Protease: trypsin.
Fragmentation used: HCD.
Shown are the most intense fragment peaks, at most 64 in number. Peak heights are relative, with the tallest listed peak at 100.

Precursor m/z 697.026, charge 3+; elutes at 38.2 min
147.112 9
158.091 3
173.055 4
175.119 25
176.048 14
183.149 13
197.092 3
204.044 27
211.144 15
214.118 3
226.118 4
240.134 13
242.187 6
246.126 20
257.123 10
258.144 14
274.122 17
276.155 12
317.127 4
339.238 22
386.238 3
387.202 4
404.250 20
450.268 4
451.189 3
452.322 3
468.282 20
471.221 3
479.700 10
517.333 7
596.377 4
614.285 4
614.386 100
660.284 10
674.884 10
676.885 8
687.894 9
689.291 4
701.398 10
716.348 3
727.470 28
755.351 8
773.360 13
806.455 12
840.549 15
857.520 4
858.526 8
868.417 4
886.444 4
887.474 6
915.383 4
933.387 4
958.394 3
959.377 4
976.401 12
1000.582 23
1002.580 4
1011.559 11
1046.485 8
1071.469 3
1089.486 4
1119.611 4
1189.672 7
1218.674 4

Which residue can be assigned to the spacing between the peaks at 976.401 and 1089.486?
The interval measures 113.085 and matches leucine or isoleucine (L/I), residue mass 113.084.

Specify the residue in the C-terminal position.
Lysine [K].

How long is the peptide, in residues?
Number of residues: 17.

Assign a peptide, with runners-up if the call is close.
[+43.0058]-C[+57.0215]IKDEETGLC[+57.0215]LLPLKEK (99%)

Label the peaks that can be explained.
147.112 (y1) | 176.048 (a1) | 183.149 (internal LP-CO) | 204.044 (b1) | 211.144 (internal LP) | 242.187 (internal IK) | 246.126 (internal LC[+57.0215]-CO) | 258.144 (y2-H2O) | 274.122 (internal LC[+57.0215]) | 276.155 (y2) | 317.127 (b2) | 339.238 (internal PLK) | 386.238 (y3-H2O) | 387.202 (internal LC[+57.0215]L) | 404.250 (y3) | 451.189 (b7-H2O(2+)) | 452.322 (internal LPLK) | 468.282 (internal PLKE) | 479.700 (b8-H2O(2+)) | 517.333 (y4) | 596.377 (y5-H2O) | 614.386 (y5) | 689.291 (b5) | 727.470 (y6) | 840.549 (y7) | 958.394 (b8-H2O) | 959.377 (b8-NH3) | 976.401 (b8) | 1000.582 (y8) | 1071.469 (b9-H2O) | 1089.486 (b9)

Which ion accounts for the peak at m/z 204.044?
m/z 204.044 corresponds to b1, i.e. the first residue (C), charge 1+.

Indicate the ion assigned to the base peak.
At m/z 614.386: y5, corresponding to the last 5 residues (PLKEK), charge 1+.

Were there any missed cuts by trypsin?
The chain stayed uncut after K3 and K15, which makes 2.